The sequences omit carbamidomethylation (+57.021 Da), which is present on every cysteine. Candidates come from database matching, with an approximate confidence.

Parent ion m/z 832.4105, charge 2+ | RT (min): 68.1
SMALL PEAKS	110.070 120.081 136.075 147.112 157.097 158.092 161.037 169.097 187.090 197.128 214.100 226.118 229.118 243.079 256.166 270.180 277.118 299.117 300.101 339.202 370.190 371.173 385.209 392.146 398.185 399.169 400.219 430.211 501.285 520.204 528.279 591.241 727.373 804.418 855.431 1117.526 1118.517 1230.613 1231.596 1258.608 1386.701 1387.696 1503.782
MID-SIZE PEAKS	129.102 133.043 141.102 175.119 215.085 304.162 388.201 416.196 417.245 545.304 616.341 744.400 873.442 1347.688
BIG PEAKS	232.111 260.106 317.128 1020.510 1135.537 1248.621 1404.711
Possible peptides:
1. CVGVLDFEQAQLER: 99%
Error: +1.7 ppm
Backbone bonds with an ion: 13 of 13
Source protein: Anthrax toxin receptor 2 (ANTXR2, P58335)
Location: 175-188
Measured neutral mass: 1662.806 Da
Residues whose order the peaks leave open: none
Annotated peaks:
175.119 y1
304.162 y2
417.245 y3
545.304 y4
616.341 y5
744.400 y6
873.442 y7
1020.510 y8
1135.537 y9
1248.621 y10
1347.688 y11
1404.711 y12
1503.782 y13
260.106 b2
317.128 b3
416.196 b4
158.092 y1-NH3
400.219 y3-NH3
528.279 y4-NH3
727.373 y6-NH3
855.431 y7-H2O
1117.526 y9-H2O
1118.517 y9-NH3
1230.613 y10-H2O
1231.596 y10-NH3
1386.701 y12-H2O
1387.696 y12-NH3
299.117 b3-H2O
398.185 b4-H2O
133.043 a1
232.111 a2
388.201 a4
129.102 int VG-CO
157.097 int VG
229.118 int LD
256.166 int VGV
270.180 int GVL
277.118 int FE
385.209 int GVLD
392.146 int DFE
520.204 int DFEQ
120.081 immonium F

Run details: Sampled organism(s): Homo sapiens. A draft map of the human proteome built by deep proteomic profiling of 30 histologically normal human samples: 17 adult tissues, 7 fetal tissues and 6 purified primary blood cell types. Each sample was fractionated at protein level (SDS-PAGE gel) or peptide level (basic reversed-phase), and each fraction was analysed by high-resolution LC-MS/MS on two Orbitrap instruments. Experimental condition: clinical group: histologically normal; time: adult; material: urinary bladder; extract: basic reversed-phase peptide fractionation; method: basic reversed-phase fractionation, LTQ Orbitrap Elite; fraction: 09. Fragmentation type: HCD.